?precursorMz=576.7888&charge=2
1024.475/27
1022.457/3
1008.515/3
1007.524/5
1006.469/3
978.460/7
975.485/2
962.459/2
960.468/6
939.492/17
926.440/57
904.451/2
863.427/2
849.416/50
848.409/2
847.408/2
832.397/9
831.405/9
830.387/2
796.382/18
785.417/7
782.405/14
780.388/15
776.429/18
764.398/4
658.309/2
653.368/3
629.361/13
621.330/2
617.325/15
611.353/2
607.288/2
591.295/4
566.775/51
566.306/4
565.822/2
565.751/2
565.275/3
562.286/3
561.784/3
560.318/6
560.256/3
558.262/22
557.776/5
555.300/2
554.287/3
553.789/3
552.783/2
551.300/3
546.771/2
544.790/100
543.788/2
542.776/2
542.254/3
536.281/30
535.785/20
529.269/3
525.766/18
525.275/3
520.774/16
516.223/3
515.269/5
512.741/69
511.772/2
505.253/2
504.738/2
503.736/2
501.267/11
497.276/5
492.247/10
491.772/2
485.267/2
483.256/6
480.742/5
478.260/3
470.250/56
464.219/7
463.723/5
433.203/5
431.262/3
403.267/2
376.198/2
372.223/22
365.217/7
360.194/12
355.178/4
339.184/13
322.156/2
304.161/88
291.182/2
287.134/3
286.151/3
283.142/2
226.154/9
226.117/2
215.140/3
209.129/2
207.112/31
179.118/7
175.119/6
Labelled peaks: 544.790 precursor-CH4SO(2+); 304.161 y2; 512.741 y8(2+); 849.416 b7; 1024.475 y8; 617.325 y5; 780.388 y6; 832.397 b7-NH3; 831.405 b7-H2O; 226.154 b2; 464.219 y7(2+); 978.460 b8; 785.417 b7-CH4SO; 175.119 y1; 480.742 y8-CH4SO(2+); 433.203 y3; 355.178 b3-H2O; 287.134 y2-NH3; 1006.469 y8-H2O; 286.151 y2-H2O; 863.427 y7-CH4SO; 209.129 b2-NH3; 503.736 y8-H2O(2+); 607.288 b5
Rank 1: KPM[Oxidation]YALEER
How sure: 0.99
Not ruled out: -
Modifications: oxidation on M3; Precursor error: -1.3 ppm; Matched intensity: 42%; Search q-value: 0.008; Precursor neutral mass: 1151.563 Da; Order not shown by the fragments: none

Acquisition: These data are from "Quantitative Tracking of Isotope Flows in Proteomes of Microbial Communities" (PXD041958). The study develops a proteomic stable isotope probing method that identifies and quantifies 15N incorporation into thousands of proteins from microbial community samples. It was validated with acid mine drainage biofilm standards of known 15N enrichment and then used to follow 15N flow from established into regrowing biofilms over time. These runs are repeat injections of one dynamic SIP sample at the first time point. Experimental condition: organism: acid mine drainage microbial community; material: biofilm; time: time point 0; setting: laboratory bioreactor, 40 °C, aerobic. The proteins underwent trypsin digestion. Mass spectrometer LTQ Orbitrap Velos, fragmentation CID.